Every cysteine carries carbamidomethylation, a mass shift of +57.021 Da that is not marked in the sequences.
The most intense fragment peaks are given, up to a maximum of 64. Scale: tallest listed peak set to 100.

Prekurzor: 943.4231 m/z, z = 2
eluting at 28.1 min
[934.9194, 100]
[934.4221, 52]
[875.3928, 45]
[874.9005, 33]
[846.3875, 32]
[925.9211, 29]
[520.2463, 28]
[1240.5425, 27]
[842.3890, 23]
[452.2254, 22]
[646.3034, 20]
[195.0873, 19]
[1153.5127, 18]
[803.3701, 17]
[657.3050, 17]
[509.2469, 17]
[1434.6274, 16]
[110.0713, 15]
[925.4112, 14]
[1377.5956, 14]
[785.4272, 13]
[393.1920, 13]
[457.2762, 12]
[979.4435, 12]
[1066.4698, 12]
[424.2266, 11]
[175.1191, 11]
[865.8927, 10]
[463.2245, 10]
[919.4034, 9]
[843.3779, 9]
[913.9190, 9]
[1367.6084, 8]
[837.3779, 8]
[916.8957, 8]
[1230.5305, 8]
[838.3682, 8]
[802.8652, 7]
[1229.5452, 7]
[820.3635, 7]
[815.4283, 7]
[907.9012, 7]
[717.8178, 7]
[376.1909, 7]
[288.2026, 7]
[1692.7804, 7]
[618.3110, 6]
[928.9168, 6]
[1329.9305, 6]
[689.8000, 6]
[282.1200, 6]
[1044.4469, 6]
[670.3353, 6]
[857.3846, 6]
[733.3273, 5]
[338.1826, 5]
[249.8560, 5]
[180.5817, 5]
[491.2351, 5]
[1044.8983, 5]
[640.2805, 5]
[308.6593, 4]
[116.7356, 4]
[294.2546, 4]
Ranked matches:
#1 HGSGLGHSSSHGQHGSGSGR | 0.99
Mods: none; Molecular formula: C73H112N32O28; Monoisotopic mass: 1884.8324 Da; Mass error: -0.4 ppm; Cleavages seen: 15 of 19; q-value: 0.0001; Neutral mass: 1884.832 Da; Order not fixed by the main ion series: G4-L5, G12-Q13, G17-G19
What each peak is: y1 = 175.1191, y4 = 376.1909, y5 = 463.2245, y6 = 520.2463, y7 = 657.3050, y9 = 842.3890, y10 = 979.4435, y11 = 1066.4698, y12 = 1153.5127, y13 = 1240.5425, y14 = 1377.5956, y15 = 1434.6274, y15++ = 717.8178, y17++ = 802.8652, y18++ = 846.3875, y19++ = 874.9005, b2 = 195.0873, b3 = 282.1200, b5 = 452.2254, b6 = 509.2469, b7 = 646.3034, b8 = 733.3273, b9 = 820.3635, b11 = 1044.4469, b13 = 1229.5452, y7-NH3 = 640.2805, y18-H2O++ = 837.3779, y19-H2O++ = 865.8927, b6-H2O = 491.2351, a5 = 424.2266, a7 = 618.3110, precursor-H2O++ = 934.4221, precursor-NH3++ = 934.9194, imm(H) = 110.0713

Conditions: The biological source of the sample is Homo sapiens. Sample conditions: strain: Huh7.5; material: hepatoma cells; treatment: transfected with eYFP-ATZ; extract: GFP-Trap pull-down of eYFP-ATZ. Proteins were cut into peptides with trypsin. Fragmentation by HCD.